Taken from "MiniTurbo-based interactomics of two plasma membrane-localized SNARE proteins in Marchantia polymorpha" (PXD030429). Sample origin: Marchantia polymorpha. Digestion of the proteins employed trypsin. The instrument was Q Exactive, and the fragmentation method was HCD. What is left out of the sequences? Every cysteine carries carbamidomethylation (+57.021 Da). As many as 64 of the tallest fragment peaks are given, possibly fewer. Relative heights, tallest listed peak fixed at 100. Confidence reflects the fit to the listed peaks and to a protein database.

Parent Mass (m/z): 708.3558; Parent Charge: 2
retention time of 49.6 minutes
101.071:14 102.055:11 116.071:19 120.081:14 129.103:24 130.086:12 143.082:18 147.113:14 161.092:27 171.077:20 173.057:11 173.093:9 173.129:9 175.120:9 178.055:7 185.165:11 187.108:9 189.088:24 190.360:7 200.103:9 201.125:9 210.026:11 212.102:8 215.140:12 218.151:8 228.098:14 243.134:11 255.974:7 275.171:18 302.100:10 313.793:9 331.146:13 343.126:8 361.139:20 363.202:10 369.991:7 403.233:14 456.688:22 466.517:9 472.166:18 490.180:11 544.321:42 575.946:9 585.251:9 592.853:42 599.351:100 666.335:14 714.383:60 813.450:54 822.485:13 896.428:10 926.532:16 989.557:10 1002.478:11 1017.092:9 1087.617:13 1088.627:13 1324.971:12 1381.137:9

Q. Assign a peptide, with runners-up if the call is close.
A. STGDELVDPVQGAK, firm

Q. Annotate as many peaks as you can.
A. y1 +K at 147.11; y2 +A at 218.15; y3 +G at 275.17; y4 +Q at 403.23; y6 +PV at 599.35; y7 +D at 714.38; y8 +V at 813.45; y9 +L at 926.53; b2 +ST at 189.09; b4 +GD at 361.14; b5 +E at 490.18; y1-H2O at 129.10; y1-NH3 at 130.09; y2-NH3 at 201.13; b2-H2O at 171.08; b3-H2O at 228.10; b4-H2O at 343.13; b5-H2O at 472.17; b6-H2O at 585.25; a2 at 161.09; GD internal at 173.06; EL-CO internal at 215.14; EL internal at 243.13; GDE internal at 302.10; imm(Q) at 101.07; imm(E) at 102.06